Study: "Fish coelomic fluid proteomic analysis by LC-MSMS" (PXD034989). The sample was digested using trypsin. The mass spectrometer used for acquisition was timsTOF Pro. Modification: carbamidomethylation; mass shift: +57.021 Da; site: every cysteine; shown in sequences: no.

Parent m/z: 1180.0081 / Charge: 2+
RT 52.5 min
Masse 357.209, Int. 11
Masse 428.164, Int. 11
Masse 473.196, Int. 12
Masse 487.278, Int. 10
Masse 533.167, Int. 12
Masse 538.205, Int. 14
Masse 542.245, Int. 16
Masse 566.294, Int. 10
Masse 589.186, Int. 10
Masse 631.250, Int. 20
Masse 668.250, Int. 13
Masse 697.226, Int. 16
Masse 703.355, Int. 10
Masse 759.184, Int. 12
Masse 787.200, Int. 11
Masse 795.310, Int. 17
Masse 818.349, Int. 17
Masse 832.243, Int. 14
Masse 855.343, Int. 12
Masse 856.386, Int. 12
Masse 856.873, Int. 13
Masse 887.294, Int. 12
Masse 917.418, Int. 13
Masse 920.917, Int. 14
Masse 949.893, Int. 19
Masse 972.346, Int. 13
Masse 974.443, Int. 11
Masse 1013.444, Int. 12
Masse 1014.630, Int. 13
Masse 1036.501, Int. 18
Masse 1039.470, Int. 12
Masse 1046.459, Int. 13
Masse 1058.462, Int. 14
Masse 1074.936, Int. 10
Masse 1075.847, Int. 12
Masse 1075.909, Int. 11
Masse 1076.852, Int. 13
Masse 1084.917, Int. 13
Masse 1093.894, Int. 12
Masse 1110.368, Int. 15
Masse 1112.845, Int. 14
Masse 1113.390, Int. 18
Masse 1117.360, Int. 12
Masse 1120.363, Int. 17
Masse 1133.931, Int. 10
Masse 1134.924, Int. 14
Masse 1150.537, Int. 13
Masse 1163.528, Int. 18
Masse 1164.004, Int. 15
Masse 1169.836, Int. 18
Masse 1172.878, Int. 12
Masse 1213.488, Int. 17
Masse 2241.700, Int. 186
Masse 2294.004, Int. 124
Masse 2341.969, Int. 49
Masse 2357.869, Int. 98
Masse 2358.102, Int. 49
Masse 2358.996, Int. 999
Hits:
#1 M(+15.99)PYECTSSLQVCANNLENGR | 0.60
Precursor neutral mass: 2358.002 Da
Interpreted peaks: 697.226 b5, 972.346 b8, 1213.488 b10, 2358.996 parent